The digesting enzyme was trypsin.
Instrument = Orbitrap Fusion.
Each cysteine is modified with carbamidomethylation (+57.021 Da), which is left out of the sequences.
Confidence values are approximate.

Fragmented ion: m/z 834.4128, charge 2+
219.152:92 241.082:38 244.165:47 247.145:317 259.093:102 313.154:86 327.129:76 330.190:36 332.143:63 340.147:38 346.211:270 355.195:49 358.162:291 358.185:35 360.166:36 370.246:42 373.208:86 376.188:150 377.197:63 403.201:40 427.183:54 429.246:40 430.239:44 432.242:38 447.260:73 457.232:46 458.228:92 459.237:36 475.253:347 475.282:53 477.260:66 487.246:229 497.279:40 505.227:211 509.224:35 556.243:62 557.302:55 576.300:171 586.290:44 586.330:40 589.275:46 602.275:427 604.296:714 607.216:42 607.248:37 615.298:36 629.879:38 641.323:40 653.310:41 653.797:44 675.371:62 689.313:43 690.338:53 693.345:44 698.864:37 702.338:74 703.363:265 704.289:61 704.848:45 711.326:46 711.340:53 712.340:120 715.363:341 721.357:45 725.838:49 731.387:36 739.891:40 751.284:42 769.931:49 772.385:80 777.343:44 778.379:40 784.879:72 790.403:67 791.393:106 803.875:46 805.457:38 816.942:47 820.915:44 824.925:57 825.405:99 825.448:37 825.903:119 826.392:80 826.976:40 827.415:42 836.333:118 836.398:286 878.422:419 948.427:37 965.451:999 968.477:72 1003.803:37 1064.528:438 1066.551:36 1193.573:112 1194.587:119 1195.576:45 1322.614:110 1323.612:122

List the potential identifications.
VFVEEVSYIDNEPK
How sure: almost certain
Alternative assignments: none

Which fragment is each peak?
244.17 y2, 373.21 y3, 487.25 y4, 602.28 y5, 715.36 y6, 878.42 y7, 965.45 y8, 1064.53 y9, 1193.57 y10, 1322.61 y11, 711.34 y12^2, 784.88 y13^2, 247.15 b2, 346.21 b3, 475.25 b4, 604.30 b5, 703.36 b6, 790.40 b7, 1066.55 b9, 355.20 y3-18, 948.43 y8-17, 702.34 y12-18^2, 586.29 b5-18, 772.39 b7-18, 219.15 a2, 447.26 a4, 576.30 a5, 675.37 a6, 825.41 p-18^2, 825.90 p-17^2, 241.08 internal EE-18, 259.09 internal EE, 340.15 internal VEE-18, 358.16 internal VEE, 376.19 internal FVE, 505.23 internal FVEE, 1323.61 y11 13C

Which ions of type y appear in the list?
y2, y3, y4, y5, y6, y7, y8, y9, y10, y11, y12 and y13.

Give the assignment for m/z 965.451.
The annotation at m/z 965.451 is y8, which stands for the last 8 residues (SYIDNEPK), charge 1+.

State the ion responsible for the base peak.
m/z 965.451 corresponds to y8, i.e. the last 8 residues (SYIDNEPK), charge 1+.

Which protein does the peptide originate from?
23S rRNA pseudouridine2605 synthase (rluF_1, A0AAC9CY90, Flavobacterium anhuiense), residues 228 to 241 (shared; other genes: 1).